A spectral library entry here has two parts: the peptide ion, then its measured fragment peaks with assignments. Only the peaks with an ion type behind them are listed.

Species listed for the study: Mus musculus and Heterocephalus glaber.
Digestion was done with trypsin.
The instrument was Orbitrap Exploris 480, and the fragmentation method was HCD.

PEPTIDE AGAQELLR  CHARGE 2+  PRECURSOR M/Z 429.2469
129.066	32	b2+
175.119	20	y1+
320.691	29	y5-H2O++
401.287	45	y3+
530.331	100	y4+
641.366	47	y5-NH3+
658.392	46	y5+
729.433	23	y6+
786.450	28	y7+
ID confidence: 99%